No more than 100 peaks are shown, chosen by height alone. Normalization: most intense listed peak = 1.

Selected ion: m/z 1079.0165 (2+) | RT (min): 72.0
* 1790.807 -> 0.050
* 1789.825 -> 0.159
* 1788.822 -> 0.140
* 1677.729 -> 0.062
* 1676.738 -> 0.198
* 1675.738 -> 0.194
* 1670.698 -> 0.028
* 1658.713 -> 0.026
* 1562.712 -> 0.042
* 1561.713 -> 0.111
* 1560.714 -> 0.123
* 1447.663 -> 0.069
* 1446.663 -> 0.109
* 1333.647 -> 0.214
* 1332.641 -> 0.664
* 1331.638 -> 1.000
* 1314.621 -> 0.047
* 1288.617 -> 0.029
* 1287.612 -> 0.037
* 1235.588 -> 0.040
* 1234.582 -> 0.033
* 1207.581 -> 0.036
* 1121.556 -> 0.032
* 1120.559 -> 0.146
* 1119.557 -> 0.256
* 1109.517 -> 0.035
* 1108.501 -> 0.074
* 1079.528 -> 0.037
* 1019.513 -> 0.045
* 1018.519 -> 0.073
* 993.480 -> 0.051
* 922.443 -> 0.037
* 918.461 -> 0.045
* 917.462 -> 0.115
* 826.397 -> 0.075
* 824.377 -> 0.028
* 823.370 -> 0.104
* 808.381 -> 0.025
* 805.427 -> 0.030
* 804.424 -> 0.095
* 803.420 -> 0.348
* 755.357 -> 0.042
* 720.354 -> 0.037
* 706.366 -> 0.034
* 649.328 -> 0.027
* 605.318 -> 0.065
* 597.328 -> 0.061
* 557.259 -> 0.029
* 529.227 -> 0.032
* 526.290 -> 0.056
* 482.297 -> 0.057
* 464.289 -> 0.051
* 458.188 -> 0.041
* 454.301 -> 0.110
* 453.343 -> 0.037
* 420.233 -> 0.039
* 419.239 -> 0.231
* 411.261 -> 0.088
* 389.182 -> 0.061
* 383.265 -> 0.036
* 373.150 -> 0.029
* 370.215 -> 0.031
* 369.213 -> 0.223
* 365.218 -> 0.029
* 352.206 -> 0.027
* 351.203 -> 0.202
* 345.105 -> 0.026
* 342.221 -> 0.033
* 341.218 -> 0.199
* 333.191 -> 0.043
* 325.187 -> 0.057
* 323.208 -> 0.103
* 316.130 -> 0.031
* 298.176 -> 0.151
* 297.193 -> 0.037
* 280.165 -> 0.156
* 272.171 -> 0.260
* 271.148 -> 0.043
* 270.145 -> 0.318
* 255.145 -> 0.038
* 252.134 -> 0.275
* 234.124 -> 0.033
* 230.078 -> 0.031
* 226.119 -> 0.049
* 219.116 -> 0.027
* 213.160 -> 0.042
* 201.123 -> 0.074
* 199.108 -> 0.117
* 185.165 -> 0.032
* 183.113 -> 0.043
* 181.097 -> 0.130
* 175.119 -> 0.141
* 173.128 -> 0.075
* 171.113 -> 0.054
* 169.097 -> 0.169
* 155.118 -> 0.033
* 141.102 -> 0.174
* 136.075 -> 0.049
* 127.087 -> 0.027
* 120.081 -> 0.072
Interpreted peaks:
m/z 1331.638: y11
m/z 1332.641: y11 13C
m/z 803.420: y6
m/z 270.145: b3
m/z 252.134: b3-H2O
m/z 272.171: y2
m/z 1119.557: y9
m/z 419.239: y3
m/z 369.213: b4
m/z 1333.647: y11 13C2
m/z 351.203: b4-H2O
m/z 341.218: a4
m/z 1676.738: y14 13C
m/z 1675.738: y14
m/z 141.102: a2
m/z 169.097: b2
m/z 1789.825: y15 13C
m/z 280.165: int(PTV-H2O)
m/z 298.176: int(PTV)
m/z 1120.559: y9 13C
m/z 175.119: y1
m/z 1788.822: y15
m/z 181.097: int(PT-H2O)
m/z 1560.714: y13
m/z 199.108: int(PT)
m/z 917.462: y7
m/z 1561.713: y13 13C
m/z 454.301: a5
m/z 1446.663: y12
m/z 804.424: y6 13C
m/z 411.261: int(PTVL)
m/z 826.397: b8
m/z 173.128: int(TV-CO)
m/z 201.123: int(TV)
m/z 1018.519: y8
m/z 120.081: F immonium
m/z 1447.663: y12 13C
m/z 605.318: y4
m/z 1677.729: y14 13C2
m/z 597.328: b6
m/z 482.297: b5
m/z 526.290: int(PTVLD)
m/z 171.113: int(PT-CO)
m/z 464.289: b5-H2O
m/z 1314.621: y11-NH3
m/z 918.461: y7 13C
m/z 183.113: int(TV-H2O)
m/z 271.148: b3 13C
m/z 1562.712: y13 13C2
m/z 213.160: int(VL)
m/z 458.188: int(LDND)
m/z 1235.588: y10 13C
m/z 255.145: y2-NH3
m/z 706.366: y5
m/z 1234.582: y10
m/z 342.221: a4 13C
m/z 1121.556: y9 13C2
m/z 185.165: int(VL-CO)
m/z 529.227: int(PDTTN)
m/z 230.078: int(DN)
m/z 370.215: b4 13C
m/z 805.427: y6 13C2
m/z 352.206: b4-H2O 13C
m/z 345.105: int(DND)
m/z 1658.713: y14-NH3
m/z 808.381: b8-H2O
Call: APTVLDNDPDTTNPTWFPR (0.99)
Elemental formula: C96H141N25O32 | Monoisotopic mass: 2156.0174 Da | Precursor error: +0.5 ppm | Intensity explained: 85% | Taxon: Salpingoeca rosetta | Precursor neutral mass: 2156.018 Da

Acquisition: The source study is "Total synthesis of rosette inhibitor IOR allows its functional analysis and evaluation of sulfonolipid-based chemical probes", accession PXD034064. Proteolysis: trypsin.